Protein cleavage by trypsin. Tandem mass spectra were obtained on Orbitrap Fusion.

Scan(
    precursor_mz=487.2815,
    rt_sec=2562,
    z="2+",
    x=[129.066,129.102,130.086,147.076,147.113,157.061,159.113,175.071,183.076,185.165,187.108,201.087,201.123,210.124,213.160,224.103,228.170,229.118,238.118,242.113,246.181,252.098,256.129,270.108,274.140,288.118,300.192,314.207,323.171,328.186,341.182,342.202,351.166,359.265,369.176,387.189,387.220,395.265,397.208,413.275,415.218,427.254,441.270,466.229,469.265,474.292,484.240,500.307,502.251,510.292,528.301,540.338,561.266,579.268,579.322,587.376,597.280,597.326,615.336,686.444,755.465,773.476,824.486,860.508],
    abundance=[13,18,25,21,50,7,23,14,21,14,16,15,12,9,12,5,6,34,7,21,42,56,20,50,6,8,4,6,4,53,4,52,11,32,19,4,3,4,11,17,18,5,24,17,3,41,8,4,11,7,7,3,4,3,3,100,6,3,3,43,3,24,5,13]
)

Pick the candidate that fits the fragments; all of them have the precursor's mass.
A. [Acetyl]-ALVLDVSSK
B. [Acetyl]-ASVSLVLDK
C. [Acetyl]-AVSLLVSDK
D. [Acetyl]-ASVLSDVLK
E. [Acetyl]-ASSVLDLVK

The answer is E, [Acetyl]-ASSVLDLVK.

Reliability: confident, 99%
Matched peaks: 129.102 = y(1)-H2O+, 130.086 = y(1)-NH3+, 147.076 = internal SS-CO, 147.113 = y(1)+, 157.061 = internal SS-H2O, 159.113 = internal SV-CO, 175.071 = internal SS, 183.076 = b(2)-H2O+, 185.165 = internal VL-CO, 187.108 = internal SV, 201.087 = b(2)+, 201.123 = internal LD-CO, 213.160 = internal VL, 228.170 = y(2)-H2O+, 229.118 = internal LD, 246.181 = y(2)+, 256.129 = internal SSV-H2O, 270.108 = b(3)-H2O+, 274.140 = internal SSV, 288.118 = b(3)+, 300.192 = internal SVL, 328.186 = internal VLD, 342.202 = internal LDL, 359.265 = y(3)+, 369.176 = b(4)-H2O+, 387.189 = b(4)+, 415.218 = internal SVLD, 441.270 = internal VLDL, 474.292 = y(4)+, 587.376 = y(5)+, 686.444 = y(6)+, 755.465 = y(7)-H2O+, 773.476 = y(7)+, 860.508 = y(8)+